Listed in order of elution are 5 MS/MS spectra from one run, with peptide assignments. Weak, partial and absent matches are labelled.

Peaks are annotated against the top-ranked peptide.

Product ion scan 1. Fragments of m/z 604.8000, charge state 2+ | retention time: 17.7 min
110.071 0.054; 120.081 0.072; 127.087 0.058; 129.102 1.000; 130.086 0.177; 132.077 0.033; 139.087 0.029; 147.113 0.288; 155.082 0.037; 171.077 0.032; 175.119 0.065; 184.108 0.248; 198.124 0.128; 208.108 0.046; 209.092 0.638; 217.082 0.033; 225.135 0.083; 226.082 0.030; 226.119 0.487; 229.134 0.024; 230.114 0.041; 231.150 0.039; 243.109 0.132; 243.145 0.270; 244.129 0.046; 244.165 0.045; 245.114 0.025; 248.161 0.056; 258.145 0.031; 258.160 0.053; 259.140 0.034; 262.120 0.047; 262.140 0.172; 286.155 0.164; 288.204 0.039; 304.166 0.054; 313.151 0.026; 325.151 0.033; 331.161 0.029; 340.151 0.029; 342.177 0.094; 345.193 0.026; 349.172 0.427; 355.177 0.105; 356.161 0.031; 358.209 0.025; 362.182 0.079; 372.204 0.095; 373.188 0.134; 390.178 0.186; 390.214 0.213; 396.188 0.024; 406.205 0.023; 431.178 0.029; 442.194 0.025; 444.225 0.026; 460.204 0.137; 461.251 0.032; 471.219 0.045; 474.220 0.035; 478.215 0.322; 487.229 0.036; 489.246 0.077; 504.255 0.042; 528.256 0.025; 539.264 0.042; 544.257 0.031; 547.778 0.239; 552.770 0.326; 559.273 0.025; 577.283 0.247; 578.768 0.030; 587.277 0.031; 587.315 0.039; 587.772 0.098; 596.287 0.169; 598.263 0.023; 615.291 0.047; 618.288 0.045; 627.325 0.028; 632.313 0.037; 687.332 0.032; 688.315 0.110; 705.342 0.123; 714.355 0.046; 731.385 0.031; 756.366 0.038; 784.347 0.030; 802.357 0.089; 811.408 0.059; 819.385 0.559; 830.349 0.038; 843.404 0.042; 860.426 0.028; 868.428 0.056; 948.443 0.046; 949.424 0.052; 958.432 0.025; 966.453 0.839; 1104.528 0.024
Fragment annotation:
147.113,y1 +K
262.140,y2 +D
349.172,y3 +S
478.215,y4 +E
577.283,y5 +V
705.342,y6 +Q
819.385,y7 +N
966.453,y8 +F
547.778,y9^2 +K
243.145,b2 +NK
390.214,b3 +F
504.255,b4 +N
632.313,b5 +Q
731.385,b6 +V
860.426,b7 +E
129.102,y1-18
130.086,y1-17
244.129,y2-18
245.114,y2-17
331.161,y3-18
460.204,y4-18
559.273,y5-18
687.332,y6-18
688.315,y6-17
802.357,y7-17
948.443,y8-18
949.424,y8-17
539.264,y9-17^2
225.135,b2-18
226.119,b2-17
372.204,b3-18
373.188,b3-17
487.229,b4-17
615.291,b5-17
714.355,b6-17
843.404,b7-17
596.287,prec-17^2
217.082,internal ES
243.109,internal NQ
262.120,internal FN
342.177,internal NQV
390.178,internal FNQ
431.178,internal VESD
471.219,internal NQVE
489.246,internal FNQV
120.081,F immonium
Likeliest peptide: NKFNQVESDK
Estimated confidence: very high, 99%
Runners-up: none
Molecular formula: C51H81N15O19
Mass error: +1.8 ppm
Species: Homo sapiens
Order taken from the database: none

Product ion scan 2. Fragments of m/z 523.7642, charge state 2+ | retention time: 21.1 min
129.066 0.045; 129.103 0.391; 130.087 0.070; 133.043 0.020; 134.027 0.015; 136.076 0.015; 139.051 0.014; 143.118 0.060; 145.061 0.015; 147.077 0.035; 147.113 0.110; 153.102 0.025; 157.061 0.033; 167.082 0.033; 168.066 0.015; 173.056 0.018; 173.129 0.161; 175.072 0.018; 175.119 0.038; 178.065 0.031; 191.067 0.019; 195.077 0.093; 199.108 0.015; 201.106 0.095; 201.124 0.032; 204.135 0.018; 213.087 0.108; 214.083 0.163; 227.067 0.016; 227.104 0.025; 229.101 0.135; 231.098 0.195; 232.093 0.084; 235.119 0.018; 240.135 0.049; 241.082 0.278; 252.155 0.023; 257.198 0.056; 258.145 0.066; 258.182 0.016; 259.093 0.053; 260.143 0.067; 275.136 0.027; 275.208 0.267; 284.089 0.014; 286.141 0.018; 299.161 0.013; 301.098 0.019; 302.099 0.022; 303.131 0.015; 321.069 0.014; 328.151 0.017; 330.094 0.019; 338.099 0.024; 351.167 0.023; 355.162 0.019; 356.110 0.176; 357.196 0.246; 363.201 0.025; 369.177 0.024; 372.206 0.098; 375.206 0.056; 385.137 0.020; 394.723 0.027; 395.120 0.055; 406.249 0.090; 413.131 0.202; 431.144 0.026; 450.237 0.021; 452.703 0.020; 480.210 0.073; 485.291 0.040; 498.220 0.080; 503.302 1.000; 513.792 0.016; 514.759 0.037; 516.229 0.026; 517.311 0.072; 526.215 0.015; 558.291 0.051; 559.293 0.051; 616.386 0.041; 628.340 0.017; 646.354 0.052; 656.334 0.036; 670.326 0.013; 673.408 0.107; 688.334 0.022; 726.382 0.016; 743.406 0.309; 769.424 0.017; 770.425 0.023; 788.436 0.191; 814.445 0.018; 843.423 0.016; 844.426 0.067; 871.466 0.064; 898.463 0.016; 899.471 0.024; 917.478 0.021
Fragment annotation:
147.113,y1 +K
275.208,y2 +K
406.249,y3 +M
503.302,y4 +P
252.155,y4^2
616.386,y5 +I
673.408,y6 +G
788.436,y7 +N(+0.98)
394.723,y7^2
917.478,y8 +E
259.093,b2 +EE
431.144,b4 +N(+0.98)G
129.103,y1-18
130.087,y1-17
257.198,y2-18
258.182,y2-17
485.291,y4-18
899.471,y8-18
450.237,y8-18^2
241.082,b2-18
356.110,b3-18
413.131,b4-18
526.215,b5-18
231.098,a2
514.759,prec-18^2
145.061,internal N(+0.98)G-28
173.056,internal N(+0.98)G
201.106,internal PM-28
229.101,internal PM
260.143,internal MK
284.089,internal EN(+0.98)G-18
286.141,internal N(+0.98)GI
302.099,internal EN(+0.98)G
357.196,internal PMK
Likeliest peptide: EEN(+0.98)GIPMKK
Estimated confidence: very high, 99%
Runners-up: none
Molecular formula: C44H75N11O16S
Mass error: +2.3 ppm
Species: Homo sapiens
Order taken from the database: none

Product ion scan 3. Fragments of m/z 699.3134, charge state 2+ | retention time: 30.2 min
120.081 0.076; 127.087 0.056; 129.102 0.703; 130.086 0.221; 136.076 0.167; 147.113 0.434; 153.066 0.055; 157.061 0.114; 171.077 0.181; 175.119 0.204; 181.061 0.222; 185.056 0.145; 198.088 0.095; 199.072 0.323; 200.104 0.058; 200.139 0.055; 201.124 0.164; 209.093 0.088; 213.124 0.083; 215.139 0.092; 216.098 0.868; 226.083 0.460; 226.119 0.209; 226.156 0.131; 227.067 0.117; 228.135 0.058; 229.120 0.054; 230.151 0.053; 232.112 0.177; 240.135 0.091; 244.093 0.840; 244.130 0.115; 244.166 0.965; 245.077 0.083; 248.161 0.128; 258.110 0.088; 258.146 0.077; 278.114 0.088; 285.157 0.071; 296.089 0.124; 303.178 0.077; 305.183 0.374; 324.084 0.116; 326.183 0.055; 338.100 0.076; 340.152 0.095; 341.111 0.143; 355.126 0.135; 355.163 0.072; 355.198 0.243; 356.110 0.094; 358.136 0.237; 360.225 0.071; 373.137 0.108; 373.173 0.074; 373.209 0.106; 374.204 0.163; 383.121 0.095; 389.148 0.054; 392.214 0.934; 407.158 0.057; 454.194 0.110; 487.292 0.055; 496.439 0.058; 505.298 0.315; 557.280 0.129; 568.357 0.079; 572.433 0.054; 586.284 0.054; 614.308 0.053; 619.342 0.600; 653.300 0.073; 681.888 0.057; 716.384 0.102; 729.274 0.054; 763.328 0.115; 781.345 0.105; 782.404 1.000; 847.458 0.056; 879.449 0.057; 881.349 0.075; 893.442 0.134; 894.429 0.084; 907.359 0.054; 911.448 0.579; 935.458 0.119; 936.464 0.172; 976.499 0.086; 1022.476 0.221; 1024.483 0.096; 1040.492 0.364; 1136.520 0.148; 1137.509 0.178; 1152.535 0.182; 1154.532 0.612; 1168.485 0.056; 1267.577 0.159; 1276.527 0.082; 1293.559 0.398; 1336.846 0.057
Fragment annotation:
147.113,y1 +K
248.161,y2 +T
305.183,y3 +G
392.214,y4 +S
505.298,y5 +L
619.342,y6 +N
782.404,y7 +Y
911.448,y8 +E
1040.492,y9 +E
1154.532,y10 +N
244.093,b2 +NE
358.136,b3 +N
129.102,y1-18
130.086,y1-17
230.151,y2-18
374.204,y4-18
487.292,y5-18
893.442,y8-18
894.429,y8-17
1022.476,y9-18
1136.520,y10-18
1137.509,y10-17
226.083,b2-18
227.067,b2-17
341.111,b3-17
216.098,a2
200.139,internal NL-28
201.124,internal LS
228.135,internal NL
240.135,internal LSG-18
258.146,internal LSG
278.114,internal YN
355.126,internal ENE-18
373.137,internal ENE
389.148,internal EYN-18
407.158,internal EYN
136.076,Y immonium
Likeliest peptide: NENEEYNLSGTK
Estimated confidence: very high, 99%
Runners-up: none
Molecular formula: C57H88N16O25
Mass error: +1.1 ppm
Species: Homo sapiens
Order taken from the database: N1-E2

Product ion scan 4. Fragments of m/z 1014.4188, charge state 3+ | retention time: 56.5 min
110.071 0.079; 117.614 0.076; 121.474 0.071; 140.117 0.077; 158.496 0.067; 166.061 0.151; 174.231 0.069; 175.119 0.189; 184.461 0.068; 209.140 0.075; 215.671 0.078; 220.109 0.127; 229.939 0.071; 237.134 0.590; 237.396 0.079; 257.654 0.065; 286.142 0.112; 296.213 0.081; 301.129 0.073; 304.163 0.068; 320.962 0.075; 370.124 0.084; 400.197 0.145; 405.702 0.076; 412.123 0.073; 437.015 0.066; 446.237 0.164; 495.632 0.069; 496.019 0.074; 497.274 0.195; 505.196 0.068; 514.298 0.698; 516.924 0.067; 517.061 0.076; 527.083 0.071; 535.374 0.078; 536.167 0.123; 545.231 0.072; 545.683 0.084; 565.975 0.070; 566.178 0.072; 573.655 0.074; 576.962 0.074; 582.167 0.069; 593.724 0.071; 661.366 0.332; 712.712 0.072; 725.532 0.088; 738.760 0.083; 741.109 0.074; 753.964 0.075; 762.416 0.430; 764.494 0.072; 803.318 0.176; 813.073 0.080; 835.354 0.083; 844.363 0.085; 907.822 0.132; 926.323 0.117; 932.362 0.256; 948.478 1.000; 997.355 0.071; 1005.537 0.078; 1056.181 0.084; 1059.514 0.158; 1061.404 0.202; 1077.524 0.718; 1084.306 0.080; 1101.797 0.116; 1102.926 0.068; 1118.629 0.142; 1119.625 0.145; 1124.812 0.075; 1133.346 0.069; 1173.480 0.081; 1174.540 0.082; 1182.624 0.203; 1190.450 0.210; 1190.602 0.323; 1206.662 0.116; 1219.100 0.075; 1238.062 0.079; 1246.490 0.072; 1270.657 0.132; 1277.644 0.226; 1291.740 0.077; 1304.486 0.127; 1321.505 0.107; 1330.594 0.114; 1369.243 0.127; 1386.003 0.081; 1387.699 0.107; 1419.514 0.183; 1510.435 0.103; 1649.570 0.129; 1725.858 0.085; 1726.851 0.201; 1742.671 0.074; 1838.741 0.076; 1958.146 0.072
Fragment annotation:
175.119,y1 +R
304.163,y2 +E
514.298,y4 +PL
257.654,y4^2
661.366,y5 +F
762.416,y6 +T
446.237,y7^2 +E
948.478,y8 +G
1077.524,y9 +E
1190.602,y10 +L
1277.644,y11 +S
545.231,b5
803.318,b7 +EE
932.362,b8 +E
1061.404,b9 +E
1190.450,b10 +E
1304.486,b11 +N
1419.514,b12 +D
1649.570,b14 +DD
497.274,y4-17
1059.514,y9-18
Likeliest peptide: ADDSREEEEENDDDNSLEGETFPLER isolated at M+1
Estimated confidence: moderate, 65%
Runners-up: ADDSREEEEENDDDN(+0.98)SLEGETFPLER, very low, 25%
The 1 Da shift has two readings: isotope or deamidation.
Species: Homo sapiens

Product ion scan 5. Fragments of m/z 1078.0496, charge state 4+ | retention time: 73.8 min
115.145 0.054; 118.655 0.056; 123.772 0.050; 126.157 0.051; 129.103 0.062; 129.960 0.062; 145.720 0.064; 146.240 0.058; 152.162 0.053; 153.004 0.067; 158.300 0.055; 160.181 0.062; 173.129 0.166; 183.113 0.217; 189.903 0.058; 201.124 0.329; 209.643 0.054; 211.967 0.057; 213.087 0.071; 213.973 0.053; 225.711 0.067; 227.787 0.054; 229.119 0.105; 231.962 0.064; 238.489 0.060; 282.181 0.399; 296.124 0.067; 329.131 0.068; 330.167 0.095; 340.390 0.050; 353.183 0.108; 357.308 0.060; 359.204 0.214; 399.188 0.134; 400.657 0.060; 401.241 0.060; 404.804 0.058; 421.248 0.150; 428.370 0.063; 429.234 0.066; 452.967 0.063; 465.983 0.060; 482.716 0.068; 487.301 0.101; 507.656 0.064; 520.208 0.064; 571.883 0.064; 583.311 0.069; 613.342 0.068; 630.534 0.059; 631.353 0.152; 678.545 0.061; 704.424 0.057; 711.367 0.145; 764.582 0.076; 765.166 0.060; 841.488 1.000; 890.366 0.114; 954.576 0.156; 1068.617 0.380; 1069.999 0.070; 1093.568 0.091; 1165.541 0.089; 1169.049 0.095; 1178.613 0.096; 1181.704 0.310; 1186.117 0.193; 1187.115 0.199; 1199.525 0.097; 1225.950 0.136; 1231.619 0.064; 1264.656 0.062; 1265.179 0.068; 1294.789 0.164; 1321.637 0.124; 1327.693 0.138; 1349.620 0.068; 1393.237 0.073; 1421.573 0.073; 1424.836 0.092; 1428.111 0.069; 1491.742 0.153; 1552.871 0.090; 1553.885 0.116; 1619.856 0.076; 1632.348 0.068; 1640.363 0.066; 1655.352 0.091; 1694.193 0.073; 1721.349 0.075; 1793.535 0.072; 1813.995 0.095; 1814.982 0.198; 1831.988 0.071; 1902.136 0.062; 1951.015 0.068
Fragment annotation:
359.204,y3 +PSR
487.301,y4 +K
631.353,y6 +GS
841.488,y8 +PI
421.248,y8^2
954.576,y9 +L
1068.617,y10 +N
1181.704,y11 +I
1294.789,y12 +I
1552.871,y14 +EE
1813.995,y16 +NF
1186.117,y21^2
201.124,b2 +VT
429.234,b4 +VE
613.342,y6-18
183.113,b2-18
282.181,b3-18
173.129,a2
401.241,a4
213.087,internal PD
229.119,internal VE
330.167,internal TVE
520.208,internal ENFE
583.311,internal PDLEK
711.367,internal PDLEKQ
1553.885,y14 M+1
Likeliest peptide: VTVESTPDLEKQPNENGVSVQNENFEEIINLPIGSKPSR isolated at M+1
Estimated confidence: low, 60%
Runners-up: VTVESTPDLEKQPNEN(+0.98)GVSVQNENFEEIINLPIGSKPSR, very low, 20%; something unlisted, very low, 20%

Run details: The sample material stems from Homo sapiens. Experimental condition: clinical group: histologically normal; time: adult; material: pancreas; extract: basic reversed-phase peptide fractionation; method: basic reversed-phase fractionation, LTQ Orbitrap Elite; fraction: 13. The peptides result from digestion with trypsin. Fragmentation type: HCD.